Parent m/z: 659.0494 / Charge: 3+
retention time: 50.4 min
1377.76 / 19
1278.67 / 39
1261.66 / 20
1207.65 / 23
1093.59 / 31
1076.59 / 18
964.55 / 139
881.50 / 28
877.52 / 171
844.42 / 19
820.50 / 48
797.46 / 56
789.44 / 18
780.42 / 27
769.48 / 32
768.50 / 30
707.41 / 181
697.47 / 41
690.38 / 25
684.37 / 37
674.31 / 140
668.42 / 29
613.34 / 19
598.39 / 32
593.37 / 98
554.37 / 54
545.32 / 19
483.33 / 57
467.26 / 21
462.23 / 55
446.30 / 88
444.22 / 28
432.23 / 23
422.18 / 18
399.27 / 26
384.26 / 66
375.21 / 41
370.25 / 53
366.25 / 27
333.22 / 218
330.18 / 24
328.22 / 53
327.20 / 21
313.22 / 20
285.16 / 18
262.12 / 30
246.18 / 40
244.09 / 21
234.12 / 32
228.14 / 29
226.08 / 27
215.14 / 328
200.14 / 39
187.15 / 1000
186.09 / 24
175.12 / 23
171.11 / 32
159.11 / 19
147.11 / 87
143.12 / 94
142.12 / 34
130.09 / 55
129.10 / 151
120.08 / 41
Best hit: TLLAKAVANESGLNFISVK, very strong, 99%
Formula: C89H151N23O27 | Mass error: +5.8 ppm | Share of listed intensity explained: 83% | Bond coverage: 16 of 18 | Source protein: Nuclear valosin-containing protein-like (NVL, O15381) | Position in protein: 629-647 | Order not shown by the fragments: T1-L2, K5-A6
Explained peaks:
1377.76 / 19 "?"
1278.67 / 39 "y12"
1261.66 / 20 "y12-NH3"
1207.65 / 23 "y11"
1093.59 / 31 "y10"
1076.59 / 18 "?"
964.55 / 139 "y9"
881.50 / 28 "?"
877.52 / 171 "y8"
844.42 / 19 "?"
820.50 / 48 "y7"
797.46 / 56 "?"
789.44 / 18 "?"
780.42 / 27 "y15-NH3 2+"
769.48 / 32 "?"
768.50 / 30 "b8"
707.41 / 181 "y6"
697.47 / 41 "b7"
690.38 / 25 "y6-NH3"
684.37 / 37 "?"
674.31 / 140 "?"
668.42 / 29 "?"
613.34 / 19 "?"
598.39 / 32 "b6"
593.37 / 98 "y5"
554.37 / 54 "?"
545.32 / 19 "?"
483.33 / 57 "?"
467.26 / 21 "?"
462.23 / 55 "internal-NFIS"
446.30 / 88 "y4"
444.22 / 28 "?"
432.23 / 23 "internal-GLNF"
422.18 / 18 "?"
399.27 / 26 "b4"
384.26 / 66 "internal-LAKA"
375.21 / 41 "internal-LNF"
370.25 / 53 "internal-AKAV"
366.25 / 27 "?"
333.22 / 218 "y3"
330.18 / 24 "?"
328.22 / 53 "b3"
327.20 / 21 "?"
313.22 / 20 "internal-LAK"
285.16 / 18 "internal-VAN"
262.12 / 30 "internal-NF"
246.18 / 40 "y2"
244.09 / 21 "internal-NE"
234.12 / 32 "internal-NF-CO"
228.14 / 29 "internal-LN"
226.08 / 27 "internal-NE-H2O"
215.14 / 328 "b2"
200.14 / 39 "internal-AK"
187.15 / 1000 "a2"
186.09 / 24 "internal-AN"
175.12 / 23 "?"
171.11 / 32 "internal-AV"
159.11 / 19 "?"
147.11 / 87 "y1"
143.12 / 94 "internal-AV-CO"
142.12 / 34 "?"
130.09 / 55 "y1-NH3"
129.10 / 151 "y1-H2O"
120.08 / 41 "immonium F"

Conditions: The sample originates from Homo sapiens. Enzymatic digestion was performed using trypsin. The spectra were recorded with HCD fragmentation.